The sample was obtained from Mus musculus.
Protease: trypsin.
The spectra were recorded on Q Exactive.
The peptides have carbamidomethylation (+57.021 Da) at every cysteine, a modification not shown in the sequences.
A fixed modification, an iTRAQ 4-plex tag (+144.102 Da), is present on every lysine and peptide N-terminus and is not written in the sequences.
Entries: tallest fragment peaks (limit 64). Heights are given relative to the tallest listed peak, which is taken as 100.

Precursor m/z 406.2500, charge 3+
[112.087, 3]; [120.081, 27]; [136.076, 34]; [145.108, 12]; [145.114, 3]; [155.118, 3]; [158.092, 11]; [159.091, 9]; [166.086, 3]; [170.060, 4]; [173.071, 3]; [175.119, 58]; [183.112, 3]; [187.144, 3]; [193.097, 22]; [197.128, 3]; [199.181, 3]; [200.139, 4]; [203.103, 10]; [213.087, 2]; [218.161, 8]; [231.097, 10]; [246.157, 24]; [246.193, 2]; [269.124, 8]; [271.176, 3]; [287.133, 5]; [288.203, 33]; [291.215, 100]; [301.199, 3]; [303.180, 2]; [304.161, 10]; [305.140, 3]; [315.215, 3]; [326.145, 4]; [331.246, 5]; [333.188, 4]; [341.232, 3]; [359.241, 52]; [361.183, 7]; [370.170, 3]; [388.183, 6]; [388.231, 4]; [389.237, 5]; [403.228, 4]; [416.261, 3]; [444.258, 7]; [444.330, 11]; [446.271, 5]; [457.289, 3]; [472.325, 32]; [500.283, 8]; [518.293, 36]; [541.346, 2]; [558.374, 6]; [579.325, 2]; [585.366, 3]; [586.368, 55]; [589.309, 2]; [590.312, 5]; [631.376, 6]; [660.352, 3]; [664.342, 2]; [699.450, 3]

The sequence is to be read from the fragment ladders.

The neutral mass calculated from the precursor m/z 406.2500 and charge 3+ is 1215.728 Da.

We read the y series from the C-terminus, starting from water plus a proton (19.018):
y1 175.119: +156.101 = R
y2 304.161: +129.042 = E
y4 518.293: +214.132 = perhaps L/I + T (order unknown)
y5 631.376: +113.083 = L/I
Difference between MH+ and the last y ion: 585.36 = an open gap

Reading from the N-terminal end, the b series starts at a proton (1.007):
b1 246.157: +245.150 = T with the terminal +144.10
b2 359.241: +113.084 = L/I
b3 472.325: +113.084 = L/I
b4 586.368: +114.043 = N
b5 699.450: +113.082 = L/I

These singly charged ions give only part of the sequence: TLLNL[gap 214.132]ER. Mass does not tell L from I, so L stands for either.

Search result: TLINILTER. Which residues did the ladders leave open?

214.132 = LT (calculated 214.132)
The peptide's calculated mass is 1215.731 Da.

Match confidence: 99%
Fragment ions:
immonium R-17	112.087
intact tag	145.108
y1-17	158.092
y1	175.119
int(TE-28)	203.103
int(TE-18)	213.087
a1	218.161
int(TE)	231.097
b1	246.157
y2-17	287.133
y2	304.161
a2	331.246
b2-18	341.232
b2	359.241
y3-17	388.183
a3	444.330
b3	472.325
y4-18	500.283
y4	518.293
a4	558.374
b4	586.368
y5	631.376
b5	699.450